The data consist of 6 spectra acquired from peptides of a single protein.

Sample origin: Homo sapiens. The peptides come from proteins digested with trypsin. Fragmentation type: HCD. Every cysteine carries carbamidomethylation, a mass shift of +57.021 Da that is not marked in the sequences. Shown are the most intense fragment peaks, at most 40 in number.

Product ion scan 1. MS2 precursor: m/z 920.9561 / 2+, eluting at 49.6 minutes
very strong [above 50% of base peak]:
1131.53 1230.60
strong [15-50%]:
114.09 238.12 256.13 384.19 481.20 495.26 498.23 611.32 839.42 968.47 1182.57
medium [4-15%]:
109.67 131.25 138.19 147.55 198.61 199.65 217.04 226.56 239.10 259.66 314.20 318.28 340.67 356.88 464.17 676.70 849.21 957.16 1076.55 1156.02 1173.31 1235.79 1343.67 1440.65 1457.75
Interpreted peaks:
- y4, 495.26
- y8, 839.42
- y9, 968.47
- y10, 1131.53
- y11, 1230.60
- y12, 1343.67
- y13, 1457.75
- b2, 256.13
- b3, 384.19
- b4, 498.23
- b5, 611.32
- b2-H2O, 238.12
- b2-NH3, 239.10
- b4-NH3, 481.20
- a1, 114.09
Hits: {"(ac)-VNQNLVYESGSLNFSK": 0.99}

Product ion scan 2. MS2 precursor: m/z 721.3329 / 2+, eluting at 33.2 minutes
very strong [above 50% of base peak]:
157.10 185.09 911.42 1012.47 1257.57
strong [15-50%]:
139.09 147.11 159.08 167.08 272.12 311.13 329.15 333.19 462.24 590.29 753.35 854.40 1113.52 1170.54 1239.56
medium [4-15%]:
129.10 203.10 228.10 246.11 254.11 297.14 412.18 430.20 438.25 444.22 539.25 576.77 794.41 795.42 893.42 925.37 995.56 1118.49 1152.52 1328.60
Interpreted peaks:
- y1, 147.11
- y2, 333.19
- y3, 462.24
- y4, 590.29
- y5, 753.35
- y6, 854.40
- y7, 911.42
- y8, 1012.47
- y9, 1113.52
- y10, 1170.54
- y11, 1257.57
- y12, 1328.60
- b2, 185.09
- b3, 272.12
- b4, 329.15
- y1-H2O, 129.10
- y3-H2O, 444.22
- y7-H2O, 893.42
- y10-H2O, 1152.52
- y10-H2O++, 576.77
- y11-H2O, 1239.56
- b2-H2O, 167.08
- b3-H2O, 254.11
- b4-H2O, 311.13
- b5-H2O, 412.18
- a2, 157.10
- int. AS, 159.08
- int. TT, 203.10
Hits: {"(ac)-AASGTTGTYQEWK": 0.99}

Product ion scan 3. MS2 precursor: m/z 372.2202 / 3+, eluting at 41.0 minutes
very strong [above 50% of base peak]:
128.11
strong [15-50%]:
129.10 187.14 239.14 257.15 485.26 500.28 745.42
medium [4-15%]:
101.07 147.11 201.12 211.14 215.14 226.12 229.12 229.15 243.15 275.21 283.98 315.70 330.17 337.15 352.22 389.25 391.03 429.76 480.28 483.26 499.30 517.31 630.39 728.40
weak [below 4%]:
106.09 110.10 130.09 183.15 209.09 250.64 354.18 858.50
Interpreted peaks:
- y1, 147.11
- y2, 275.21
- y3, 389.25
- y4, 517.31
- y5, 630.39
- y5++, 315.70
- y6, 745.42
- y7, 858.50
- y7++, 429.76
- y8++, 480.28
- b2, 257.15
- b4, 485.26
- y1-H2O, 129.10
- y1-NH3, 130.09
- y4-H2O, 499.30
- y4-NH3, 500.28
- y4-NH3++, 250.64
- y6-NH3, 728.40
- b2-H2O, 239.14
- b3-H2O, 352.22
- a1, 128.11
- a2, 229.15
- int. TL-CO, 187.14
- int. LD-CO, 201.12
- int. TL, 215.14
- int. LD, 229.12
- int. NK, 243.15
- int. TLD, 330.17
- imm Q, 101.07
Hits: {"(ac)-LTLDIQNKK": 0.99}

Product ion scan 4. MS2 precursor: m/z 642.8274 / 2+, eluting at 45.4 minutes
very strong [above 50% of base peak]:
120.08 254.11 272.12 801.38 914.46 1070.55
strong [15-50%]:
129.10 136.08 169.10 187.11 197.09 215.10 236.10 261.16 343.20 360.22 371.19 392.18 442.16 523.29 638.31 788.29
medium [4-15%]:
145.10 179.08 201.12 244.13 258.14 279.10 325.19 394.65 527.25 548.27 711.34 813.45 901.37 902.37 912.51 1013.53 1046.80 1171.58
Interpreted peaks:
- y2, 261.16
- y3, 360.22
- y4, 523.29
- y5, 638.31
- y6, 801.38
- y7, 914.46
- y8, 1013.53
- y9, 1070.55
- b2, 215.10
- b3, 272.12
- b4, 371.19
- y1-H2O, 129.10
- y3-NH3, 343.20
- y6-H2O++, 392.18
- b2-H2O, 197.09
- b3-H2O, 254.11
- a2, 187.11
- a3, 244.13
- int. TGV, 258.14
- int. YD, 279.10
- int. YDY, 442.16
- imm Y, 136.08
Hits: {"(ac)-ATGVLYDYVNK": 0.99}

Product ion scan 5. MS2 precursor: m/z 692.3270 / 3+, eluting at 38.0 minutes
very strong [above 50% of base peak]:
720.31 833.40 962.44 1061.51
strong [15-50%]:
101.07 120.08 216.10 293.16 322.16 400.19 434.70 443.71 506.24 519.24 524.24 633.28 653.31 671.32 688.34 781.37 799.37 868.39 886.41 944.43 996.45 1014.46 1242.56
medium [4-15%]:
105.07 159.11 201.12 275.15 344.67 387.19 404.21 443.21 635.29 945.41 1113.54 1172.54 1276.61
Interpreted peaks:
- y3, 404.21
- y4, 519.24
- y5, 633.28
- y6, 720.31
- y7, 833.40
- y8, 962.44
- y9, 1061.51
- y11, 1276.61
- b2, 293.16
- b5, 524.24
- b6, 671.32
- b7, 799.37
- b7++, 400.19
- b8, 886.41
- b8++, 443.71
- b9, 1014.46
- b10, 1113.54
- b11, 1242.56
- y3-NH3, 387.19
- y8-H2O, 944.43
- y8-NH3, 945.41
- y10-NH3, 1172.54
- b2-H2O, 275.15
- b5-H2O, 506.24
- b6-H2O, 653.31
- b7-H2O, 781.37
- b8-H2O, 868.39
- b8-H2O++, 434.70
- b9-H2O, 996.45
- int. LS, 201.12
- int. QS, 216.10
- imm Q, 101.07
- imm F, 120.08
Hits: {"(ac)-IHSGSFQSQVELSNDQEK": 0.99}

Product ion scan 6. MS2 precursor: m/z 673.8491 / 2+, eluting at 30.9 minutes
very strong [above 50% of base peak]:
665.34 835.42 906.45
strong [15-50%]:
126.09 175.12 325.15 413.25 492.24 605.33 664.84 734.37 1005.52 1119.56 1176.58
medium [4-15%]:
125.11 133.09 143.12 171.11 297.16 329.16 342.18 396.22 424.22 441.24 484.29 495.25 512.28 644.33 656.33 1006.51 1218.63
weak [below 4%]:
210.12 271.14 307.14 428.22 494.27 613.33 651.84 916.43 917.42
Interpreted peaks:
- y1, 175.12
- y4, 492.24
- y5, 605.33
- y6, 734.37
- y7, 835.42
- y8, 906.45
- y9, 1005.52
- y10, 1119.56
- y11, 1176.58
- b1, 171.11
- b3, 342.18
- b4, 441.24
- b5, 512.28
- b6, 613.33
- b2-H2O, 210.12
- b3-NH3, 325.15
- b4-NH3, 424.22
- b5-H2O, 494.27
- b5-NH3, 495.25
- a1, 143.12
- a4, 413.25
- a5, 484.29
- precursor-H2O++, 664.84
- precursor-NH3++, 665.34
- int. GNV, 271.14
Hits: {"(ac)-KGNVATEISTER": 0.99}

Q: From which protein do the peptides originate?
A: Apolipoprotein B-100 (APOB, P04114).